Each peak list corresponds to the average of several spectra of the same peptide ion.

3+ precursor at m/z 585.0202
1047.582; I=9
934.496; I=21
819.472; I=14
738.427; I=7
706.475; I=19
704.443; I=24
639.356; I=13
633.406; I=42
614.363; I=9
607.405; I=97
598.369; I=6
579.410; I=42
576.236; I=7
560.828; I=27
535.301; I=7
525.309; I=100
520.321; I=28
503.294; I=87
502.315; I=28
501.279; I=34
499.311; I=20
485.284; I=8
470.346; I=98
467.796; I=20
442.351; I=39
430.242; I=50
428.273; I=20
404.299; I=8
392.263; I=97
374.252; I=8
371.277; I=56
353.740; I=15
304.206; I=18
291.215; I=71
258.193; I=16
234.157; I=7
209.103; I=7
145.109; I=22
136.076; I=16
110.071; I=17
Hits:
1. (itraq4)-LLVHVIDDALQTK(itraq4)	very high, 99%
PTMs: an iTRAQ 4-plex tag on the N-terminus and an iTRAQ 4-plex tag on K13 | Theoretical neutral mass: 1752.0389 Da | Intensity explained: 82% | Residues the ladder does not order: none
Peak labels:
b8++ 525.309
b3+ 470.346
y2+ 392.263
b4+ 607.405
y3-NH3+ 503.294
y1+ 291.215
b2+ 371.277
a4+ 579.410
y4+ 633.406
a3+ 442.351
y3-H2O+ 502.315
y3+ 520.321
b9++ 560.828
y5+ 704.443
whole tag 145.109
y7+ 934.496
b7++ 467.796
b5+ 706.475
b4++ 304.206
imm(H) 110.071
b1+ 258.193
b5++ 353.740
y6+ 819.472
y8+ 1047.582
y2-H2O+ 374.252

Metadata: The sample material stems from Plasmodium falciparum. Fragmentation type: HCD.